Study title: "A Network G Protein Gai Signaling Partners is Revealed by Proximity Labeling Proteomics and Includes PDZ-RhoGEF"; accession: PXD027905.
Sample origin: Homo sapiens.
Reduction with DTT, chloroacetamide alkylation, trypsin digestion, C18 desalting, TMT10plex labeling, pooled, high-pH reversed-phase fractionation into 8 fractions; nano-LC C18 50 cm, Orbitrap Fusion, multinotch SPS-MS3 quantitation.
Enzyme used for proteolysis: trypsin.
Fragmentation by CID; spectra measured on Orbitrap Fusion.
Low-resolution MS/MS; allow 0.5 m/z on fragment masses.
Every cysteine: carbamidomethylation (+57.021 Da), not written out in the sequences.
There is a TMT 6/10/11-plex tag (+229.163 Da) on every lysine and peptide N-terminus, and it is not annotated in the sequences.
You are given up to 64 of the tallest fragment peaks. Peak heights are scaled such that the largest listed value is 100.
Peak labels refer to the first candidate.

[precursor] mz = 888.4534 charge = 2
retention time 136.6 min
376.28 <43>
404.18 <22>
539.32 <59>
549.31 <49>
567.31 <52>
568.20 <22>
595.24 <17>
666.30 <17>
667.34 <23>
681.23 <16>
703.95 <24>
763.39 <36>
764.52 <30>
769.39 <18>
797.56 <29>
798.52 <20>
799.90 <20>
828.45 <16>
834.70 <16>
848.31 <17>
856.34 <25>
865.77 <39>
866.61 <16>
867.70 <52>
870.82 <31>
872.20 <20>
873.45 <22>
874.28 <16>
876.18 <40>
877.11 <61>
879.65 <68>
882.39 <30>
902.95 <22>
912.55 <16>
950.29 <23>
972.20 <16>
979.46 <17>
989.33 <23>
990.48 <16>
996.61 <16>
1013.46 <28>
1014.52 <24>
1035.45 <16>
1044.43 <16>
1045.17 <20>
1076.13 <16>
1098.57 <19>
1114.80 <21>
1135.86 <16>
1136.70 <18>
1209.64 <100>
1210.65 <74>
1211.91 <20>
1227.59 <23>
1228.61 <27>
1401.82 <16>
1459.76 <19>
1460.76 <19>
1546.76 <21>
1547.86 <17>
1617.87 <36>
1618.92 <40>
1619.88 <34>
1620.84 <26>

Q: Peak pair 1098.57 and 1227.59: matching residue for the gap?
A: Here the gap is 129.02, a match for glutamate (E) with its residue mass of 129.04.

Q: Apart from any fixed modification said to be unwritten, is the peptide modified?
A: No modification to report.

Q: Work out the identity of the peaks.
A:
549.31	y4
882.39	y7
1013.46	y8
1209.64	y10
1459.76	y12
404.18	b2
567.31	b3
763.39	b5
1098.57	b8
1227.59	b9
376.28	a2
539.32	a3
879.65	prec-H2O²⁺
568.20	b3 iso1
1210.65	y10 iso1
1460.76	y12 iso1

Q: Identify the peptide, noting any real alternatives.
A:
1. SSYPVMGFEFQVR 99%